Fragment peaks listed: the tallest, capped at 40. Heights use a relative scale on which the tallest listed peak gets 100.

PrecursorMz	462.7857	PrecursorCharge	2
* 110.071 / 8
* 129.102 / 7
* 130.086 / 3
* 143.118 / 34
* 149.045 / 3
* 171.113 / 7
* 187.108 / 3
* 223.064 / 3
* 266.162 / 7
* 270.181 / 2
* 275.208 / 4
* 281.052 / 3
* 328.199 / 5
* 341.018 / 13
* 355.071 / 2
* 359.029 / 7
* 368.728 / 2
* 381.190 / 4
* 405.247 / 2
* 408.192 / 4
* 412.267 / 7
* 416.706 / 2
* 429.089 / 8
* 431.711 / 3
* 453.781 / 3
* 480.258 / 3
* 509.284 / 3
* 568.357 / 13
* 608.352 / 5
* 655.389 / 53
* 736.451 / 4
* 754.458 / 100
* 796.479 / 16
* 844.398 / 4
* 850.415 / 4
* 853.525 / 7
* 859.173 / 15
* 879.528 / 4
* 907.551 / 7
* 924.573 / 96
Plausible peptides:
- AVVSGVHKK [confident]
Error: +1.7 ppm | Share of listed intensity explained: 56% | Bonds covered: 6 of 8 | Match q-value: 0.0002 | Protein match: Probable JmjC domain-containing histone demethylation protein 2C (JMJD1C, Q15652) | Position in protein: 2192-2200 | Organism: Homo sapiens | Stretches of unproven order: G5-V6
Interpreted peaks: 110.071 is imm. H | 129.102 is y1-H2O | 130.086 is y1-NH3 | 143.118 is a2 | 171.113 is b2 | 187.108 is VS internal | 266.162 is HK internal | 270.181 is b3 | 275.208 is y2 | 328.199 is y6 2+ | 368.728 is y7-H2O 2+ | 381.190 is SGVH internal | 412.267 is y3 | 453.781 is precursor-H2O 2+ | 568.357 is y5 | 655.389 is y6 | 736.451 is y7-H2O | 754.458 is y7 | 853.525 is y8

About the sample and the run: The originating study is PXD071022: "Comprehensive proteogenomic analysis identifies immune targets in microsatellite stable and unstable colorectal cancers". Sample species: Homo sapiens. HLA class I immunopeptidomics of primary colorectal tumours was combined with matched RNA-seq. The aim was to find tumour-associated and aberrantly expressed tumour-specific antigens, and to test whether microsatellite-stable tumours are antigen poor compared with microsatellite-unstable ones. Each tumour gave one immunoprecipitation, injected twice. Sample details: material: primary tumor tissue (colon); clinical group: colorectal adenocarcinoma; extract: HLA class I peptides (W6/32 immunoprecipitation). Digestion: none; peptides measured without protease treatment. The experiment used Orbitrap Ascend as its mass spectrometer.